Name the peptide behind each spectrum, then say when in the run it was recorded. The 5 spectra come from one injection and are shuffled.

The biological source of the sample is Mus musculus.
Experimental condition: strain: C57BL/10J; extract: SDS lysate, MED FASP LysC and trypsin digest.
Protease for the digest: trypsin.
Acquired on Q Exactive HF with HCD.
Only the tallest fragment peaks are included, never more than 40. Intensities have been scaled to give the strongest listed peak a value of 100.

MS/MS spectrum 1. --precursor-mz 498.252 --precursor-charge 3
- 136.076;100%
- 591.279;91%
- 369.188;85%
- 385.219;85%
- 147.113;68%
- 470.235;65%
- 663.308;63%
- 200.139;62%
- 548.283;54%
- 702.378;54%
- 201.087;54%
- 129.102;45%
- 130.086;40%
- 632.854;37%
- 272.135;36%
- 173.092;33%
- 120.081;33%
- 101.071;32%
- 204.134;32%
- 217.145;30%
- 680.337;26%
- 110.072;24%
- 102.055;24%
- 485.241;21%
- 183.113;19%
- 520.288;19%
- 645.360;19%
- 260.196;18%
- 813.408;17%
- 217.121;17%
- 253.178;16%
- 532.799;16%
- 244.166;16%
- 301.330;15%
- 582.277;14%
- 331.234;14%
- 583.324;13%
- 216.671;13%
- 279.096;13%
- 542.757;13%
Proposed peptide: RDIYDQGGEQAIK
Confidence: 99%
Lower-ranked matches: none
Matched peaks:
mz,ion
147.11,y1 +K
260.20,y2 +I
331.23,y3 +A
645.36,y6 +GEQ
702.38,y7 +G
272.14,b2 +RD
385.22,b3 +I
548.28,b4 +Y
663.31,b5 +D
129.10,y1-H2O
130.09,y1-NH3
813.41,y8-NH3
520.29,a4
101.07,immonium Q
102.06,immonium E
136.08,immonium Y
RT (min): 33.9

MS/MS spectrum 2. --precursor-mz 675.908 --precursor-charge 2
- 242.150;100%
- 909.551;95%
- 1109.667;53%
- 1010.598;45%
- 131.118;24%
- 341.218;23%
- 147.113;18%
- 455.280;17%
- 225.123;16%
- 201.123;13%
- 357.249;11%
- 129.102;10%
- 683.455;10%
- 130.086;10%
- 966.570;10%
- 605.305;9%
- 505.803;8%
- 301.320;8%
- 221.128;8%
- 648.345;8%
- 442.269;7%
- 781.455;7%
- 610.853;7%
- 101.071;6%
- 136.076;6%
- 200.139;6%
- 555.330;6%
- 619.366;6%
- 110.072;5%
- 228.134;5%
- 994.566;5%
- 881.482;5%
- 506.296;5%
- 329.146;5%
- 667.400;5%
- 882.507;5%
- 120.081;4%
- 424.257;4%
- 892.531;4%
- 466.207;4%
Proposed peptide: LQVTPEGRIPLK
Confidence: 99%
Lower-ranked matches: none
Matched peaks:
mz,ion
147.11,y1 +K
357.25,y3 +PL
683.46,y6 +GRI
909.55,y8 +PE
455.28,y8++
1010.60,y9 +T
505.80,y9++
1109.67,y10 +V
619.37,y11++ +Q
242.15,b2 +LQ
341.22,b3 +V
442.27,b4 +T
881.48,b8
994.57,b9 +I
129.10,y1-H2O
130.09,y1-NH3
892.53,y8-NH3
610.85,y11-NH3++
225.12,b2-NH3
424.26,b4-H2O
966.57,a9
667.40,prec-NH3++
200.14,int QV-CO
201.12,int VT
228.13,int QV
101.07,immonium Q
RT (min): 58.1

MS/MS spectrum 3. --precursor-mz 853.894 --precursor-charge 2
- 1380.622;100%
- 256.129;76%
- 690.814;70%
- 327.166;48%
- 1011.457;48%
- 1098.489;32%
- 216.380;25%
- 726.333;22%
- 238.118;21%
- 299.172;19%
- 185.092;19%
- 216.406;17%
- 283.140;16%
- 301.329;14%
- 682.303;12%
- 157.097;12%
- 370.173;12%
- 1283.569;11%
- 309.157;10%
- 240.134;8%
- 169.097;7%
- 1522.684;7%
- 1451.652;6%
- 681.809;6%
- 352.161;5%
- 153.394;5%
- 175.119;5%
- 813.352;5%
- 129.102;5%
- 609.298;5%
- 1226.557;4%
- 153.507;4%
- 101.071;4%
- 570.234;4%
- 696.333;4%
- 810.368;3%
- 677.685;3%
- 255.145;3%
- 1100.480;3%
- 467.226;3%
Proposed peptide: SPAAPGQSPTGSVCYER
Confidence: 99%
Lower-ranked matches: none
Matched peaks:
mz,ion
175.12,y1 +R
467.23,y3 +YE
570.23,y4 +C
813.35,y7 +GSV
1011.46,y9 +PT
1098.49,y10 +S
1226.56,y11 +Q
1283.57,y12 +G
1380.62,y13 +P
690.81,y13++
1451.65,y14 +A
726.33,y14++
1522.68,y15 +A
185.09,b2 +SP
256.13,b3 +A
327.17,b4 +A
609.30,b7 +PGQ
696.33,b8 +S
681.81,y13-H2O++
682.30,y13-NH3++
238.12,b3-H2O
309.16,b4-H2O
157.10,a2
299.17,a4
169.10,int PA
240.13,int PAA
283.14,int PGQ
370.17,int PGQS
101.07,immonium Q
RT (min): 43.8

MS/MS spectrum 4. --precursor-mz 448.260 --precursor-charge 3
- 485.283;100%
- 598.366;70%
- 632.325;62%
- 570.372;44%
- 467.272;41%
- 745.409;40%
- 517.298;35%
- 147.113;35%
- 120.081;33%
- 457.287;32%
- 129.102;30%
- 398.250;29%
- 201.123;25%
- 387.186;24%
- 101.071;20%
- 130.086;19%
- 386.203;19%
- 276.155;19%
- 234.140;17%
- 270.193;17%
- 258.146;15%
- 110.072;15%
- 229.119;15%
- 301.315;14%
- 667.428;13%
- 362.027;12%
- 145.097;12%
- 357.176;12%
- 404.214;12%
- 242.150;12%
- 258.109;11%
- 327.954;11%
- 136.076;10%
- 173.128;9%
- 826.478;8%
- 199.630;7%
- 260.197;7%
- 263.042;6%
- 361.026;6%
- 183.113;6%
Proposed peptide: RIQSLLDIQEK
Confidence: 99%
Lower-ranked matches: none
Matched peaks:
mz,ion
147.11,y1 +K
276.16,y2 +E
404.21,y3 +Q
517.30,y4 +I
632.33,y5 +D
745.41,y6 +L
270.19,b2 +RI
398.25,b3 +Q
199.63,b3++
485.28,b4 +S
598.37,b5 +L
826.48,b7 +LD
129.10,y1-H2O
130.09,y1-NH3
258.15,y2-H2O
386.20,y3-H2O
387.19,y3-NH3
467.27,b4-H2O
234.14,b4-H2O++
457.29,a4
570.37,a5
173.13,int SL-CO
183.11,int SL-H2O
201.12,int SL
229.12,int LD
242.15,int IQ
258.11,int QE
357.18,int DIQ
101.07,immonium Q
RT (min): 60.1

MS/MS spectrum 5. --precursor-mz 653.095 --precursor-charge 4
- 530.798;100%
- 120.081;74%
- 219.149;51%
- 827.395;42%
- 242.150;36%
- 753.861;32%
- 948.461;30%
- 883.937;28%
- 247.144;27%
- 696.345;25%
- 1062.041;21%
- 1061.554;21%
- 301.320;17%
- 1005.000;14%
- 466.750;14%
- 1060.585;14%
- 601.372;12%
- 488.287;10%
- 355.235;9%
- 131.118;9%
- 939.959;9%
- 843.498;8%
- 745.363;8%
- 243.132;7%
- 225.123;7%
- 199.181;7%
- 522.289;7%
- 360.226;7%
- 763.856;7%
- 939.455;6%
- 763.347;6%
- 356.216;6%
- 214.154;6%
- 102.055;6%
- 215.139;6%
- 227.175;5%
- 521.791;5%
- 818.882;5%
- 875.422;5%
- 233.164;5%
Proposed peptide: FVLQLLELFDSEDPRERDFLK
Confidence: 99%
Lower-ranked matches: none
Matched peaks:
mz,ion
522.29,y4
1060.59,y8
530.80,y8++
696.35,y11++ +SED
753.86,y12++ +D
827.40,y13++ +F
883.94,y14++ +L
948.46,y15++ +E
1005.00,y16++ +L
1061.55,y17++ +L
247.14,b2 +FV
360.23,b3 +L
488.29,b4 +Q
601.37,b5 +L
843.50,b7 +LE
521.79,y8-H2O++
745.36,y12-NH3++
818.88,y13-NH3++
875.42,y14-NH3++
939.46,y15-H2O++
939.96,y15-NH3++
219.15,a2
199.18,int LL-CO
214.15,int LQ-CO
215.14,int LE-CO
225.12,int LE-H2O
227.18,int LL
242.15,int LQ
243.13,int LE
355.24,int LQL
356.22,int LLE
102.06,immonium E
120.08,immonium F
RT (min): 105.3